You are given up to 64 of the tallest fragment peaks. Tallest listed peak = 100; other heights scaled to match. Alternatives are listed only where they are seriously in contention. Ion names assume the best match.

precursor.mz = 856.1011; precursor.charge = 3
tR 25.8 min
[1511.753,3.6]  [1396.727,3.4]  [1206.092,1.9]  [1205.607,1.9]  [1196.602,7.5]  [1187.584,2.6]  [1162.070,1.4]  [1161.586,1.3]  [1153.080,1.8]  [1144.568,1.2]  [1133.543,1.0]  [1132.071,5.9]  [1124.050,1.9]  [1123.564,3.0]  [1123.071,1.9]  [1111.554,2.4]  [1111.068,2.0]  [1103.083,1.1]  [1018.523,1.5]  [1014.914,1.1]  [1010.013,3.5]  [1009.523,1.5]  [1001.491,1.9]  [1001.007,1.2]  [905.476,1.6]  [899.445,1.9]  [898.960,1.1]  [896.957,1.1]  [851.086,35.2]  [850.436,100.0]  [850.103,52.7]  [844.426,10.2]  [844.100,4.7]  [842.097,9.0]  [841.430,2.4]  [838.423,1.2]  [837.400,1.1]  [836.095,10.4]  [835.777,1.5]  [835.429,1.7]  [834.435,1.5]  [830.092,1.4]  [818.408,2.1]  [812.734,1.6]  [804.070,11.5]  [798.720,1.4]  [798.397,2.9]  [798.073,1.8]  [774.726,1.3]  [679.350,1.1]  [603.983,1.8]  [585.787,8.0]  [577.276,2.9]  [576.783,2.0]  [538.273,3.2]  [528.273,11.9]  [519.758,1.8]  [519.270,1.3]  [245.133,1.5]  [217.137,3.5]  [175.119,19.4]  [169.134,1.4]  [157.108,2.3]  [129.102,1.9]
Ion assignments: prec-NH3^3 850.436; prec-H2O^3 850.103; y(1) 175.119; y(7)^2 528.273; y(8)^2 585.787; b(20)^2 1196.602; b(19)^2 1132.071; b(14) 1511.753; y(16)-NH3^2 1010.013; a(2) 217.137; b(13) 1396.727; b(19)-NH3^2 1123.564; y(8)-NH3^2 577.276; b(20)-H2O^2 1187.584; y(1)-H2O 157.108; y(20)^3 818.408; y(8)-H2O^2 576.783; y(6) 899.445; b(19)-H2O^2 1123.071; y(19)-NH3^2 1153.080; y(7)-NH3^2 519.758; y(14)^2 905.476; b(15)^2 834.435; y(16)-H2O^2 1009.523; y(16)^2 1018.523; b(2) 245.133; y(19)^3 774.726; y(19)^2 1161.586; y(7)-H2O^2 519.270; b(16)^2 898.960; y(14)-NH3^2 896.957
Proposed peptide: IMGTQPEGIRLAEDREYFRER
ID confidence: fairly confident
Modified residues: none; Molecular formula: C110H176N34O35S; Mass error: +2.2 ppm; Share of listed intensity explained: 67%; Bonds covered: 10 of 20; Residues the ladder does not order: G3-Q5, P6-E7, G8-E13, Y17-R19

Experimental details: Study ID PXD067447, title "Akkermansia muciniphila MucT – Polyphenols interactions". Sample origin: Akkermansia muciniphila ATCC BAA-835. Conditions of this sample: strain: MucT (ATCC BAA-835); material: cells; medium: basal medium; treatment: vehicle control; time: 12 h. The digesting enzyme was trypsin. Tandem mass spectra were obtained on Orbitrap Exploris 480 by means of HCD fragmentation.